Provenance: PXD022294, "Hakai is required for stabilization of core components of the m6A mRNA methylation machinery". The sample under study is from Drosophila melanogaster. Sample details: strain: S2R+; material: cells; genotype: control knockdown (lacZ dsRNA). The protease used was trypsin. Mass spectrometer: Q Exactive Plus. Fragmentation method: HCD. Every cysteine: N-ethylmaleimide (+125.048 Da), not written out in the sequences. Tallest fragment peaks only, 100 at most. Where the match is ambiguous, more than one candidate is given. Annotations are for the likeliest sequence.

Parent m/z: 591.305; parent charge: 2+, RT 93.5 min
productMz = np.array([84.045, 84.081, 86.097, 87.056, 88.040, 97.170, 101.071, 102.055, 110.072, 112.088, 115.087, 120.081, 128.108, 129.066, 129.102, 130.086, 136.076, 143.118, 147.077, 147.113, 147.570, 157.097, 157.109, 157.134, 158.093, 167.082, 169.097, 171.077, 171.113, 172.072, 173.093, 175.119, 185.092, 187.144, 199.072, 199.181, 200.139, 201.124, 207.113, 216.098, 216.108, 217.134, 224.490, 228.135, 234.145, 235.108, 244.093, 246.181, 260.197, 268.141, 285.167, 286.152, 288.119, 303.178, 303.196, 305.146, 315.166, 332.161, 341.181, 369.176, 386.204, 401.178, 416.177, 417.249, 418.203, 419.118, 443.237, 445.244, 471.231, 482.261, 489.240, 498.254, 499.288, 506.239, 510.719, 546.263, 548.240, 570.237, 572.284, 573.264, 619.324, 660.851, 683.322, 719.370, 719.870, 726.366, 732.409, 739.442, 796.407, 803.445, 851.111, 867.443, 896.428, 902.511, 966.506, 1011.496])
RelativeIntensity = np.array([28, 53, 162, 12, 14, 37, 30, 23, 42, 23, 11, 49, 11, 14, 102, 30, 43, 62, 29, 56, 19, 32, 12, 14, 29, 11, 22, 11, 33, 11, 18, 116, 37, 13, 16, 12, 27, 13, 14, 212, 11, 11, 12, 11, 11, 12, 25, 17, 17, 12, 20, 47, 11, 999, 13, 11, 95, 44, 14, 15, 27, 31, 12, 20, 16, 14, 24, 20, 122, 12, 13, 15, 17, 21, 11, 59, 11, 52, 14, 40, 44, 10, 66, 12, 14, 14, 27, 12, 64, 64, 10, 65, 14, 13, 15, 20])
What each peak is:
y1 +R 175.119
y4 +TM[+15.9949]M[+15.9949] 570.237
y5 +L 683.322
y6 +L 796.407
y7 +A 867.443
y8 +V 966.506
b2 +TN 216.098
b3 +V 315.166
b4 +A 386.204
b5 +L 499.288
y1-H2O 157.109
y1-NH3 158.093
y4-CH4SO 506.239
y5-CH4SO 619.324
y6-CH4SO 732.409
y7-CH4SO 803.445
y8-CH4SO 902.511
b2-NH3 199.072
b4-NH3 369.176
b5-NH3 482.261
imm. L/I 86.097
imm. N 87.056
imm. R-NH3 112.088
Call: TNVALLTM[+15.9949]M[+15.9949]R, very high, 99%
Modifications: oxidation on M8 and oxidation on M9; Molecular formula: C48H88N14O16S2; Theoretical neutral mass: 1180.5944 Da; Cleavages seen: 6 of 9; Taxon: Drosophila melanogaster; Measured neutral mass: 1180.595 Da